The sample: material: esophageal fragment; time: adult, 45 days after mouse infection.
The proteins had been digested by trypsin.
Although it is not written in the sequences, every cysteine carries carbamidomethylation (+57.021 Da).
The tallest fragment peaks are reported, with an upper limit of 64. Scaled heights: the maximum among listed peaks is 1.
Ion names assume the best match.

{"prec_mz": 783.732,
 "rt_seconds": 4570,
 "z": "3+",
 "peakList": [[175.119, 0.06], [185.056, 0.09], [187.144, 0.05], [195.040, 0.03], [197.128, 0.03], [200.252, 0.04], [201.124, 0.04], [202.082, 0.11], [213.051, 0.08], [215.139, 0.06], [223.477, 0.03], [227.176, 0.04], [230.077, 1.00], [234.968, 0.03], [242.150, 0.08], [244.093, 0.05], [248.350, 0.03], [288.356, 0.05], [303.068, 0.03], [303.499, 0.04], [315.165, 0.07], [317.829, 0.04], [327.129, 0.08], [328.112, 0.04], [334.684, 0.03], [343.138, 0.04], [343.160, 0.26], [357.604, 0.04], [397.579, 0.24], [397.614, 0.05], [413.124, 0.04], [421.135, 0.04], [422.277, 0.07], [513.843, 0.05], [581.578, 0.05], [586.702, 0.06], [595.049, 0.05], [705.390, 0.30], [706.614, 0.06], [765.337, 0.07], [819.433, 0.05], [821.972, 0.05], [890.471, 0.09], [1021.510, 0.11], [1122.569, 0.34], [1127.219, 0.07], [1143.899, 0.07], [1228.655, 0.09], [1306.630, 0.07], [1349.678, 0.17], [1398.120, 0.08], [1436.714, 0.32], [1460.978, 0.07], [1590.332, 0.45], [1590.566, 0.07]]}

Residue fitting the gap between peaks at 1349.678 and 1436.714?
The gap comes to 87.036. The residue that fits is serine (S), residue mass 87.032.

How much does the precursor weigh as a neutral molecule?
M = (m/z − 1.00728) × 3 = 2348.174 Da.

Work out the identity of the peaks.
y3 422.277
y6 705.390
y7 819.433
y8 890.471
y9 1021.510
y12 1349.678
y13 1436.714
b2 230.077
b3 343.160
b2-17 213.051
a2 202.082
a3 315.165
int(TL-28) 187.144
int(TL-18) 197.128
int(LS) 201.124
int(TL) 215.139
int(IL) 227.176
int(LQ) 242.150
int(QD) 244.093

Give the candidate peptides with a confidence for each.
DNILQDTLSNLTMANPADFKK (prob. 99%)

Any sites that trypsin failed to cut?
Yes; the enzyme missed 1, after K20.